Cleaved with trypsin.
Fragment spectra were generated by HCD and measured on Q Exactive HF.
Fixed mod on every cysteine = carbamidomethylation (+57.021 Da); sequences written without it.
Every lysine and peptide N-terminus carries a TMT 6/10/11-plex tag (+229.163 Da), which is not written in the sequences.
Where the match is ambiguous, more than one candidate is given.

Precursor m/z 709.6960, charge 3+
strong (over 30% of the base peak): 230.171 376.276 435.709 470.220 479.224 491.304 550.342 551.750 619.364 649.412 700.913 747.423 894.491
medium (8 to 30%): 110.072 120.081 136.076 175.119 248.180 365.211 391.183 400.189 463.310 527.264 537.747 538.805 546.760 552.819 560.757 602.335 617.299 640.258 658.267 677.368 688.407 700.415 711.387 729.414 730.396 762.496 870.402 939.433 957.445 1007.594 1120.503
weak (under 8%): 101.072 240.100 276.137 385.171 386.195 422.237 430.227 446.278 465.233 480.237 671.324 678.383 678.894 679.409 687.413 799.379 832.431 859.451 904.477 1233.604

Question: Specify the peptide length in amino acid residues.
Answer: It has 14 residues.

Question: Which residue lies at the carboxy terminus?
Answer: K = lysine.

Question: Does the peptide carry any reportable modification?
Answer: Modifications to report: none.

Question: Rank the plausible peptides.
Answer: CHGSQASYLFQQDK
Confidence: 0.99

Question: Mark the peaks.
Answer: 101.072 -> Q immonium, 110.072 -> H immonium, 120.081 -> F immonium, 136.076 -> Y immonium, 230.171 -> cleaved tag, 276.137 -> int(FQ), 365.211 -> y4-H2O++, 376.276 -> y1+, 391.183 -> b5-H2O++, 400.189 -> b5++, 435.709 -> b6++, 470.220 -> b7-H2O++, 479.224 -> b7++, 491.304 -> y2+, 527.264 -> b2+, 551.750 -> b8-H2O++, 560.757 -> b8++, 602.335 -> y3-NH3+, 617.299 -> b9++, 619.364 -> y3+, 729.414 -> y4-H2O+, 730.396 -> y4-NH3+, 747.423 -> y4+, 799.379 -> b5+, 870.402 -> b6+, 894.491 -> y5+, 939.433 -> b7-H2O+, 957.445 -> b7+, 1120.503 -> b8+, 1233.604 -> b9+

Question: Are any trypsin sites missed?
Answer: There are none.

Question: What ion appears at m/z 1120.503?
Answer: The ion observed at m/z 1120.503 is b8+. It represents the first 8 residues (CHGSQASY), charge 1+.

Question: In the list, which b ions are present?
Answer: b2, b5, b6, b7, b8 and b9.

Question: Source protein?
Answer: Cysteine sulfinic acid decarboxylase (Csad, Q64611), residues 328 to 341.